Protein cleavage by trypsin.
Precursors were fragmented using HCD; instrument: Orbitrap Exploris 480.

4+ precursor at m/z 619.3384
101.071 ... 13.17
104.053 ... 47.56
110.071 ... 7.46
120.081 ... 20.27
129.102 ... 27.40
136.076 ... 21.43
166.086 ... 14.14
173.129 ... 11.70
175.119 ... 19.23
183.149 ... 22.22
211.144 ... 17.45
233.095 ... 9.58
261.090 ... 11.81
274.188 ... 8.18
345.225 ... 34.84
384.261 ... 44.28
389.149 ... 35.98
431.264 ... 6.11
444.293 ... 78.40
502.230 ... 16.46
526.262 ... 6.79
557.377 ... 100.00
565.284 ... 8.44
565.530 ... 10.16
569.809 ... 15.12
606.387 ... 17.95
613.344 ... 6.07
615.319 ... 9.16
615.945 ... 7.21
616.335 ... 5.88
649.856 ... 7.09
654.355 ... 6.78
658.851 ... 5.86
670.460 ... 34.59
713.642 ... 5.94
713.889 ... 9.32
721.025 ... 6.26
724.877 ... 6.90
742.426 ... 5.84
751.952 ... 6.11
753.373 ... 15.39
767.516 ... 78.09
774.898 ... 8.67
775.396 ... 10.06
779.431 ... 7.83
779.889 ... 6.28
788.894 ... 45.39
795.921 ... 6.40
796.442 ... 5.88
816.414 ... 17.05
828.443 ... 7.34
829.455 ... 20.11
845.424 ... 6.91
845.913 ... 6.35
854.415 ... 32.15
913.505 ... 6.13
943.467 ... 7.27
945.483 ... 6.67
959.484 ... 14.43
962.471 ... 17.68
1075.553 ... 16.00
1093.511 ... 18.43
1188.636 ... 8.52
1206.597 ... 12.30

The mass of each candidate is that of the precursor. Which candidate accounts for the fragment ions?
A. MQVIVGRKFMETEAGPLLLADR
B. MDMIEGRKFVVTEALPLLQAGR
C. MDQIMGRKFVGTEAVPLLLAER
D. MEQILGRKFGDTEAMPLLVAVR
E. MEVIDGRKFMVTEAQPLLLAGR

D, i.e. MEQILGRKFGDTEAMPLLVAVR. Number of matched b and y ions: 3 for A, 1 for B, 2 for C, 18 for D and 2 for E.

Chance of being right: 99%
What each peak is: 101.071 (imm(Q)), 104.053 (imm(M)), 120.081 (imm(F)), 175.119 (y1), 183.149 (PL-CO internal), 211.144 (PL internal), 233.095 (a2), 261.090 (b2), 274.188 (y2), 345.225 (y3), 384.261 (y7^2), 389.149 (b3), 444.293 (y4), 502.230 (b4), 526.262 (b14^3), 557.377 (y5), 615.319 (b5), 670.460 (y6), 753.373 (b13^2), 767.516 (y7), 779.889 (b14-H2O^2), 788.894 (b14^2), 828.443 (b7), 854.415 (b15^2), 959.484 (b17^2)